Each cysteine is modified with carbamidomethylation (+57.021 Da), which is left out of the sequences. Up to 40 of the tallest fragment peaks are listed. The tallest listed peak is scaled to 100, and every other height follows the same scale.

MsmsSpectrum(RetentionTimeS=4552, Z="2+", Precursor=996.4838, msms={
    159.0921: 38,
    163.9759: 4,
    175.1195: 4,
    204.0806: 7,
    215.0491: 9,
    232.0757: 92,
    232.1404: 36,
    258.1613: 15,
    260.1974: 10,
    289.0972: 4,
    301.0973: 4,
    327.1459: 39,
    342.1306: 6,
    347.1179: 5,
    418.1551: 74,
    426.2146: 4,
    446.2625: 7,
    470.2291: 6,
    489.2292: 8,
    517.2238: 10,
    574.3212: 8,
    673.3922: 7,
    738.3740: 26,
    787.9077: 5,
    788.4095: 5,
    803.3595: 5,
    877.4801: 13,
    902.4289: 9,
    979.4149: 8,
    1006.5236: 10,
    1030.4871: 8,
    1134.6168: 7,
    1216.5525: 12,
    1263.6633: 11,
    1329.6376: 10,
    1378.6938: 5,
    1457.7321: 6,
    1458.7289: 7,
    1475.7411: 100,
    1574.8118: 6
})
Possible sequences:
* ACWVPDEKEGFVQGEIK: 99%
Chemical formula: C89H134N22O28S | Share of listed intensity explained: 74% | Bonds covered: 12 of 16 | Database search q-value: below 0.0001 | Observed mass: 1990.953 Da | Order not shown by the fragments: A1-C2, G10-F11, G14-E15, I16-K17
Ions assigned:
y2 260.20
y4 446.26
y5 574.32
y6 673.39
y8 877.48
y9 1006.52
y10 1134.62
y11 1263.66
y12 1378.69
y13 1475.74
y13++ 738.37
y14 1574.81
y14++ 787.91
b2 232.08
b3 418.16
b4 517.22
y13-H2O 1457.73
a2 204.08
a4 489.23
PDE internal 342.13
CW internal 347.12
PDEK internal 470.23
immonium W 159.09
y14++ M+1 788.41
y13-H2O M+1 1458.73

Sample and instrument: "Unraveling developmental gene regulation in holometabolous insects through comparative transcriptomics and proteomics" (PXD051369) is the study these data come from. Organism: Bombyx mori. Sample conditions: material: whole animal; time: pupa, day 3 post-pupation; stage: pupa. The enzyme used for digestion was trypsin. Instrument: Orbitrap Exploris 480 (fragmentation by HCD).